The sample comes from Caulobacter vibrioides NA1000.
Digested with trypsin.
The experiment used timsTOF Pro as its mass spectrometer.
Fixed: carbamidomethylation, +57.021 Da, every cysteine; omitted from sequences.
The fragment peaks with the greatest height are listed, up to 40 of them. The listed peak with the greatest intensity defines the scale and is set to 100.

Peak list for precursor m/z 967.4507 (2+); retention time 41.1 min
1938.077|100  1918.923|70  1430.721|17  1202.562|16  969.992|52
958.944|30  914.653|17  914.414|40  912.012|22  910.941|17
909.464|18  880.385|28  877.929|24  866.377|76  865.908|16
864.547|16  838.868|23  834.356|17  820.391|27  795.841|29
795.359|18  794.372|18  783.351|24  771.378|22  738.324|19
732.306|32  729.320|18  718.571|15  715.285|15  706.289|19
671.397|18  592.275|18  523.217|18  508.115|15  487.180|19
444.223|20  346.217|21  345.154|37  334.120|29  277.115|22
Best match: WASCNIFSTQDHAAAAIA
Estimated confidence: 0.55
Observed mass: 1932.887 Da
Assignments: 1202.562 [y12], 838.868 [y16²⁺], 345.154 [b3 +WAS], 732.306 [b6 +CNI], 795.359 [b14²⁺], 866.377 [b16²⁺ +AA], 865.908 [y17-NH3²⁺], 487.180 [b4-H2O], 715.285 [b6-NH3], 914.414 [b17-NH3²⁺], 958.944 [parent-NH3²⁺]